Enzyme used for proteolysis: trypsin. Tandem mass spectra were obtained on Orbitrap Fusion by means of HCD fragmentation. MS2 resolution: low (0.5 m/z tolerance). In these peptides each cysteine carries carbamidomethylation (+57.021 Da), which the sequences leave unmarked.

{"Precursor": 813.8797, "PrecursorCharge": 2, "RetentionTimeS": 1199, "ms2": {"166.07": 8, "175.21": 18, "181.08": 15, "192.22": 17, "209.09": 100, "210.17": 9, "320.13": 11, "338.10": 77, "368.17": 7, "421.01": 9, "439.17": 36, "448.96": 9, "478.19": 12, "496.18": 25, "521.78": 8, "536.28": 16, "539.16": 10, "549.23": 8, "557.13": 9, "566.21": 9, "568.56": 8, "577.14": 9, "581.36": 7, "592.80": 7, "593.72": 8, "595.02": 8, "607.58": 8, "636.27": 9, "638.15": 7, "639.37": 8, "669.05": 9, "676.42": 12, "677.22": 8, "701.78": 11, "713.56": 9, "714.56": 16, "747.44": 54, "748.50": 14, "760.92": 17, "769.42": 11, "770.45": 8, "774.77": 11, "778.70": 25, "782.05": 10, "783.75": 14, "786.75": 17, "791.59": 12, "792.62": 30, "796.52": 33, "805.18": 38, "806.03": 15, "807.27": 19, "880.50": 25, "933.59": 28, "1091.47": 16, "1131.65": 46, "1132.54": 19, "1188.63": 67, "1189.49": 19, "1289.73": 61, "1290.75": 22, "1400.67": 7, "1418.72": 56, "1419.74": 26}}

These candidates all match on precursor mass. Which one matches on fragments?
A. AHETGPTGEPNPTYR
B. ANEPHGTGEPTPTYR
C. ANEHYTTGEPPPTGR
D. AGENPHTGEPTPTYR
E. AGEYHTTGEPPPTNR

A: AHETGPTGEPNPTYR. Matched b and y ion counts: 18 for A, 11 for B, 2 for C, 10 for D and 4 for E.

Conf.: secure
Assigned peaks:
- y1, 175.21
- a2, 181.08
- b2, 209.09
- b3-H2O or y2-H2O, 320.13
- y2 or b3, 338.10
- b4 or y3, 439.17
- b5-H2O, 478.19
- b5, 496.18
- y4, 536.28
- b7-H2O, 676.42
- y6, 747.44
- y6 isotope, 748.50
- y14++, 778.70
- prec-H2O++, 805.18
- b9, 880.50
- y8, 933.59
- b11, 1091.47
- y10, 1131.65
- y10 isotope, 1132.54
- y11, 1188.63
- y11 isotope, 1189.49
- y12, 1289.73
- y12 isotope, 1290.75
- y13-H2O, 1400.67
- y13, 1418.72
- y13 isotope, 1419.74